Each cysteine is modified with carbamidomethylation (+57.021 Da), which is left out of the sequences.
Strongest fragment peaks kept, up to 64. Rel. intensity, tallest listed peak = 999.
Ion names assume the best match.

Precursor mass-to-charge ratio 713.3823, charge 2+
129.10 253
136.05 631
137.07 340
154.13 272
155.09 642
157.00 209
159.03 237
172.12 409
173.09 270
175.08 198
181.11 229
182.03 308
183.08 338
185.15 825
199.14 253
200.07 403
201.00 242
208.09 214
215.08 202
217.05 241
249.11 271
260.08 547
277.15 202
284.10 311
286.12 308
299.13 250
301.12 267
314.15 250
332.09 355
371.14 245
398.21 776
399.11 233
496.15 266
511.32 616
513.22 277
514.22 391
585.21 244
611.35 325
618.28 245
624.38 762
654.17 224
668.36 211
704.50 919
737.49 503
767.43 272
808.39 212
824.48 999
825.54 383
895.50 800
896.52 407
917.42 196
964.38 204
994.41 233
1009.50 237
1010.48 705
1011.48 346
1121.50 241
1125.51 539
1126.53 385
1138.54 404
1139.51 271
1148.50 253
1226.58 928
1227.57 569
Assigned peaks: 185.15 y1 +R(+10.01), 299.13 y2 +N, 398.21 y3 +V, 511.32 y4 +I, 624.38 y5 +L, 737.49 y6 +L, 824.48 y7 +S, 895.50 y8 +A, 1010.48 y9 +D, 1125.51 y10 +D, 1226.58 y11 +T, 200.07 b2 +QA, 301.12 b3 +T, 182.03 b2-H2O, 183.08 b2-NH3, 284.10 b3-NH3, 513.22 b5-H2O, 514.22 b5-NH3, 585.21 b6-NH3, 172.12 a2, 704.50 precursor-H2O++, 825.54 y7 M+1, 896.52 y8 M+1, 1011.48 y9 M+1, 1126.53 y10 M+1, 1227.57 y11 M+1
Top hit: QATDDASLLIVNR(+10.01)
Reliability: confident, 99%
Modifications: a heavy SILAC label on R13
Molecular formula: C53[13C]6H102N14[15N]4O22
Theoretical neutral mass: 1424.7499 Da
Explained intensity: 56%
Bonds covered: 11 of 12
Source protein: E3 ubiquitin-protein ligase BRE1A (RNF20, Q5VTR2)
Location: 83-95
Organism: Homo sapiens
Precursor neutral mass: 1424.750 Da
Order taken from the database: Q1-A2

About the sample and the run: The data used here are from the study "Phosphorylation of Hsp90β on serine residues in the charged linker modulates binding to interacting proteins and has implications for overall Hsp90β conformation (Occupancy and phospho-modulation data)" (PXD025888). The sample comes from Homo sapiens. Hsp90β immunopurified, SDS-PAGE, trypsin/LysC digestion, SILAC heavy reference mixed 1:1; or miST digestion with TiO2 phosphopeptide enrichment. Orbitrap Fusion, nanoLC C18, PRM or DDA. The instrument used was Orbitrap Fusion. Fragments were measured at unit resolution, so match them within 0.5 m/z.